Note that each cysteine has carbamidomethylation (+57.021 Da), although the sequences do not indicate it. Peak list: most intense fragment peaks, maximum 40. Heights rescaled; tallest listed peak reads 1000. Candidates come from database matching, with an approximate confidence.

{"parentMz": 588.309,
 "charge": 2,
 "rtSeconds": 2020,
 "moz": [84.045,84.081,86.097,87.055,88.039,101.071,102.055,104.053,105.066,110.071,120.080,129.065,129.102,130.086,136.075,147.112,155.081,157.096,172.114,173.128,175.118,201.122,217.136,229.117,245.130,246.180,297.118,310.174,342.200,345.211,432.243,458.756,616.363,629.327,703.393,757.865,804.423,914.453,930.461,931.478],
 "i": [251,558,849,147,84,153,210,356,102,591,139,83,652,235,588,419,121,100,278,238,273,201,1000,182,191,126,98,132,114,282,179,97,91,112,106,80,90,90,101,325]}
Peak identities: 147.112 (y1); 345.211 (y3); 432.243 (y4); 616.363 (y6); 703.393 (y7); 931.478 (y9); 245.130 (b2); 129.102 (y1-H2O); 130.086 (y1-NH3); 914.453 (y9-NH3); 217.136 (a2); 173.128 (internal LS-CO); 201.122 (internal LS); 84.081 (imm. K-NH3); 86.097 (imm. L/I); 87.055 (imm. N); 104.053 (imm. M)
Sequence: MINNSALSPTK, 0.99
Mods: none; Calculated monoisotopic mass: 1174.6016 Da; Intensity explained: 59%; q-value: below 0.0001; Species: Sparus aurata; Neutral mass: 1174.603 Da; Residues whose order the peaks leave open: M1-I2, A6-L7, P9-T10

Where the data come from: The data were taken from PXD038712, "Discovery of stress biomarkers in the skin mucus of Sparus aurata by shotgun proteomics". The sample was prepared from Sparus aurata. Sample conditions: material: skin mucus; treatment: hypoxia. The protease here was trypsin. Spectrometer: Q Exactive.